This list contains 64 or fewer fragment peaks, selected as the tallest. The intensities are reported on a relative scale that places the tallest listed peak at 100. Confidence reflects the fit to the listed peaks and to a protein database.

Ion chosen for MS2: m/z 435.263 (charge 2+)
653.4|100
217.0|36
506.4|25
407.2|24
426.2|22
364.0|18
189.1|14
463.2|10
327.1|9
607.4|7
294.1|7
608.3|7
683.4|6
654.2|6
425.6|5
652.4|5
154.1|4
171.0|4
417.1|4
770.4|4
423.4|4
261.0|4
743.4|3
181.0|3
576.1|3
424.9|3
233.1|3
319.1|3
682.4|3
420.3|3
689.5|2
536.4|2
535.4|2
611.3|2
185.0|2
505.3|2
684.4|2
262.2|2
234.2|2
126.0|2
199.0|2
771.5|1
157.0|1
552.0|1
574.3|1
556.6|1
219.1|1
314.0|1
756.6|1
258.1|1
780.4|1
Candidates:
1. SEFVILR[Label:13C(6)] [near certain]
Modified residues: a heavy SILAC label on R7 | Calculated monoisotopic mass: 868.5114 Da | Bonds covered: 5 of 6 | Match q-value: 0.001 | Protein's organism: Homo sapiens
Interpreted peaks:
m/z 181.0: y1
m/z 189.1: a2
m/z 217.0: b2
m/z 294.1: y2
m/z 327.1: y5^2+
m/z 364.0: b3
m/z 407.2: y3
m/z 426.2: precursor-H2O^2+
m/z 463.2: b4
m/z 506.4: y4
m/z 576.1: b5
m/z 653.4: y5
m/z 654.2: y5 iso1

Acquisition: This sample is of Homo sapiens origin. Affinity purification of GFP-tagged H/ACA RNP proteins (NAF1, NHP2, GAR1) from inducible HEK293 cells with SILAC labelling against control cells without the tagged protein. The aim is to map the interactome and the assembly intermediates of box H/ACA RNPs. Sample details: strain: Flp-In T-REx 293; material: cells; time: 3 h induction. The sample was digested using trypsin. Source instrument: LTQ Orbitrap Elite. The fragment scans are low resolution (about ±0.5 m/z).